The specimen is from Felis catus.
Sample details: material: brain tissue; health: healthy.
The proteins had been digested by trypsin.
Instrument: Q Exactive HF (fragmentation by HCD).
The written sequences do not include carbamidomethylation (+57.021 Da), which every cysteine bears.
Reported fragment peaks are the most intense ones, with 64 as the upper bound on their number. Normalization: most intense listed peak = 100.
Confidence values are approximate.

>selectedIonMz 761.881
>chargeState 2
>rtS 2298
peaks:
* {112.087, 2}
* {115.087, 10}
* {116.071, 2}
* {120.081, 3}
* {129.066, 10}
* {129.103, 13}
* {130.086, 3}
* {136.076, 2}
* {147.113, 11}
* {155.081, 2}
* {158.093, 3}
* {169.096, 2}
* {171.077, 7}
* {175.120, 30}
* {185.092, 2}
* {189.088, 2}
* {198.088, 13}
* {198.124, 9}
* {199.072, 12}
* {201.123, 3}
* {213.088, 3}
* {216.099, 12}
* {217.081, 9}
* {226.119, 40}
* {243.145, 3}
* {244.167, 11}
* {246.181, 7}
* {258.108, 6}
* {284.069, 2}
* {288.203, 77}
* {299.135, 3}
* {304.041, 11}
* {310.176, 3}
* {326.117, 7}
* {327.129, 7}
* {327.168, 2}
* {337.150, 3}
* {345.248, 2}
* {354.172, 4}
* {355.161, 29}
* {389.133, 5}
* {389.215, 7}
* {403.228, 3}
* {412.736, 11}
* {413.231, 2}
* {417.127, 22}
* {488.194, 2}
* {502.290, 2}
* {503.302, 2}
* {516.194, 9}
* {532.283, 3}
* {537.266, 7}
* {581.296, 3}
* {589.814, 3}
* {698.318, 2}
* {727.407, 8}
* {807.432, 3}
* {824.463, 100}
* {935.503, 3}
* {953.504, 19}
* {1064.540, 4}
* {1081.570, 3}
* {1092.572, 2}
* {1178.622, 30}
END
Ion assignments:
* 175.120 = y1 +R
* 288.203 = y2 +L
* 403.228 = y3 +D
* 727.407 = y6 +PVQ
* 824.463 = y7 +P
* 412.736 = y7^2
* 953.504 = y8 +E
* 1081.570 = y9 +Q
* 1178.622 = y10 +P
* 589.814 = y10^2
* 129.066 = b2 +GA
* 216.099 = b3 +S
* 158.093 = y1-NH3
* 807.432 = y7-NH3
* 935.503 = y8-H2O
* 1064.540 = y9-NH3
* 532.283 = y9-H2O^2
* 581.296 = y10-NH3^2
* 198.088 = b3-H2O
* 327.129 = b4-H2O
* 189.088 = internal SE-CO
* 198.124 = internal PQ-CO
* 199.072 = internal SE-H2O
* 217.081 = internal SE
* 226.119 = internal PQ
* 258.108 = internal QE
* 337.150 = internal EPQ-H2O
* 355.161 = internal EPQ
* 537.266 = internal PPVQD
* 112.087 = imm R-NH3
Assignment: GASEPQEPPVQDLR
How sure: 0.99
Next best: nothing close
Explained intensity: 73%
Bonds covered: 10 of 13
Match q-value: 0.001
Protein's organism: Felis catus
Observed mass: 1521.747 Da